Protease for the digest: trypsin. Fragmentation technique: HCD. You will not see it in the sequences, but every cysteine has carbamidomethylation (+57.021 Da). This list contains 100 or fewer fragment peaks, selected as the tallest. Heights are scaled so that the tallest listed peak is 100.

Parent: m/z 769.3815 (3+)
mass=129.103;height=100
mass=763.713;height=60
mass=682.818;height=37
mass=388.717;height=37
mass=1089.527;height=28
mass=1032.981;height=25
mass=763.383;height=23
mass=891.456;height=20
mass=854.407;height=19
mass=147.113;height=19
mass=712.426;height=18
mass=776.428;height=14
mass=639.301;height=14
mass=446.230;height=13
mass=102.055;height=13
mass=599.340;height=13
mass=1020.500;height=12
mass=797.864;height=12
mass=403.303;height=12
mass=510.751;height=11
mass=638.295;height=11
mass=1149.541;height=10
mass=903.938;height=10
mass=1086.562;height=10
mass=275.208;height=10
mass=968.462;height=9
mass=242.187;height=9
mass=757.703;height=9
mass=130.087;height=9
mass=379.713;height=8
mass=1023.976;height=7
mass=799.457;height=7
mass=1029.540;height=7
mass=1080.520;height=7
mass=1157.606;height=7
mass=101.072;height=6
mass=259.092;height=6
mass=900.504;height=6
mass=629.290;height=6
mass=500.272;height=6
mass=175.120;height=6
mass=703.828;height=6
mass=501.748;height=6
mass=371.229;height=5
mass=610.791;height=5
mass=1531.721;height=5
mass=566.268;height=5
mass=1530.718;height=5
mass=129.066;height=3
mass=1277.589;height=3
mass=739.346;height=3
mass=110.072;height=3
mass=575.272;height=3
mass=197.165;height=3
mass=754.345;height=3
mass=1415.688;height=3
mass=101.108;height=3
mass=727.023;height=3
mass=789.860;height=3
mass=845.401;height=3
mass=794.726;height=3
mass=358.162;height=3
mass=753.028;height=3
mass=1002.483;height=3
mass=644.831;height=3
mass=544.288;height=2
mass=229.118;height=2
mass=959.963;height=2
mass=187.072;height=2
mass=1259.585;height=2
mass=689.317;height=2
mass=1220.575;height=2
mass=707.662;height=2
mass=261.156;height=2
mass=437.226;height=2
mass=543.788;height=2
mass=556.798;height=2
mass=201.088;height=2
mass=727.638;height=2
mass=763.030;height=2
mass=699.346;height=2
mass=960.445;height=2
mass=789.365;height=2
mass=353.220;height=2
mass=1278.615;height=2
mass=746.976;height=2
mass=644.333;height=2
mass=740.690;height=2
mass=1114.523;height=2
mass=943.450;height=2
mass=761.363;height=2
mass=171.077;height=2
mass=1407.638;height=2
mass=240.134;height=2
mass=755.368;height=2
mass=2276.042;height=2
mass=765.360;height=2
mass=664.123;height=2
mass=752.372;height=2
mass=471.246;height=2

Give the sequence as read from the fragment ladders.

For precursor m/z 769.3815 and charge 3+: neutral mass 2305.123 Da.

y series, reading in from the C-terminus, initial value water plus a proton (19.018):
y1 147.113: +128.095 = K
y2 275.208: +128.095 = K
y3 403.303: +128.095 = K
y? 776.428: +373.125 = a gap of unknown composition
y? 891.456: +115.028 = tentatively D
y? 1020.500: +129.044 = E
y? 1149.541: +129.041 = E
y? 1220.575: +71.034 = A
y? 1277.589: +57.014 = G
MH+ minus the last y ion: 1028.54 = a gap of unknown composition

b series, N-terminal residue first, counted from a proton (1.007):
b2 242.187: +241.180 = a gap (could be K + L/I, in either order)
b3 371.229: +129.042 = E
b4 500.272: +129.043 = E
b5 599.340: +99.068 = V
b6 712.426: +113.086 = L/I
b7 799.457: +87.031 = S
b8 900.504: +101.047 = T
b9 1029.540: +129.036 = E
b10 1086.562: +57.022 = G
b11 1157.606: +71.044 = A
b13 1415.688: +258.082 = tentatively E + E
b14 1530.718: +115.030 = tentatively D

The steps fix (241.180 Da)EEVLSTEGAEE(115.030 Da)(373.125 Da)KKK, where a mass stands for residues that they leave open. Each L may be isoleucine.

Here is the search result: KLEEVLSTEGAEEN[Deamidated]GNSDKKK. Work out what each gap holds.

KL weighs 241.179, for the gap of 241.180.
N[Deamidated] weighs 115.027, for the gap of 115.030.
GNSD weighs 373.123, for the gap of 373.125.
Total: 2305.129 Da calculated, 2305.123 Da from the precursor.

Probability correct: 0.99
Ion assignments: 101.072 is internal GA-CO, 101.108 is a1, 102.055 is immonium E, 129.066 is internal GA, 129.103 is y1-H2O, 130.087 is y1-NH3, 147.113 is y1, 187.072 is internal EG, 201.088 is internal AE, 229.118 is internal EV, 242.187 is b2, 259.092 is internal EE, 275.208 is y2, 353.220 is b3-H2O, 358.162 is internal EEV, 371.229 is b3, 379.713 is y7-H2O^2, 388.717 is y7^2, 403.303 is y3, 437.226 is y8-H2O^2, 446.230 is y8^2, 471.246 is internal LEEV, 500.272 is b4, 501.748 is y9-H2O^2, 510.751 is y9^2, 543.788 is b10^2, 544.288 is b10^2 iso1, 566.268 is y10-H2O^2, 575.272 is y10^2, 599.340 is b5, 610.791 is y11^2, 639.301 is y12^2, 699.346 is b13-H2O^2, 703.828 is y13^2, 712.426 is b6, 754.345 is y14^2, 763.383 is precursor-H2O^3, 763.713 is precursor-NH3^3, 776.428 is y7, 797.864 is y15^2, 799.457 is b7, 845.401 is y16-H2O^2, 854.407 is y16^2, 891.456 is y8, 900.504 is b8, 903.938 is y17^2, 968.462 is y18^2, 1002.483 is y9-H2O, 1020.500 is y9, 1023.976 is y19-H2O^2, 1029.540 is b9, 1032.981 is y19^2, 1080.520 is b20^2, 1086.562 is b10, 1089.527 is y20^2, 1149.541 is y10, 1157.606 is b11, 1220.575 is y11, 1259.585 is y12-H2O, 1277.589 is y12, 1415.688 is b13, 1530.718 is b14, 1531.721 is b14 iso1